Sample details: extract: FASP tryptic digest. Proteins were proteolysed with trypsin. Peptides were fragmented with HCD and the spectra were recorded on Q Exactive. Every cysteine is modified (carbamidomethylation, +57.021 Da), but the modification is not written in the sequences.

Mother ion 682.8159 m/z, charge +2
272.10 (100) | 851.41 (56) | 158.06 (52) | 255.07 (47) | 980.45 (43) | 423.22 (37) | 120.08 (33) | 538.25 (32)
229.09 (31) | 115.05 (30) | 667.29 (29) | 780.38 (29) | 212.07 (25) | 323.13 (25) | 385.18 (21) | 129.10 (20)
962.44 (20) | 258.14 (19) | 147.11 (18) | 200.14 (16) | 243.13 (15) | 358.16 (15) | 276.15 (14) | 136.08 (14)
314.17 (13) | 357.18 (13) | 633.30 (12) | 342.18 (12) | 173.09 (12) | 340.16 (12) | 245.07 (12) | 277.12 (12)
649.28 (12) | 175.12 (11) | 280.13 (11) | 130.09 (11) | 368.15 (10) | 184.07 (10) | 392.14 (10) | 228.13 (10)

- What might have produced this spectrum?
  (+43.01)-NNLEALEDFEK 85%

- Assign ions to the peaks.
  Imm-F	120.08
y1-H2O	129.10
y1-NH3	130.09
y1	147.11
b1	158.06
internal NL-CO	200.14
internal NL	228.13
internal LE	243.13
internal ED	245.07
b2-NH3	255.07
y2-H2O	258.14
b2	272.10
y2	276.15
internal FE	277.12
internal LEA	314.17
a3	357.18
internal LED	358.16
b3-NH3	368.15
b3	385.18
internal EDF	392.14
y3	423.22
y4	538.25
y5-H2O	649.28
y5	667.29
y6	780.38
y7	851.41
y8-H2O	962.44
y8	980.45

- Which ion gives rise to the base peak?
  For m/z 272.10, the assignment is b2: the first 2 residues (NN), charge 1+.

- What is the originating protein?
  Lipocalin-1 (LCN1, P31025, Homo sapiens), residues 140 to 150; number of other genes with the same peptide: 1.

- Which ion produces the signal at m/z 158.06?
  The m/z 158.06 peak is b1, meaning the first residue (N), charge 1+.

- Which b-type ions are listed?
  b1, b2 and b3.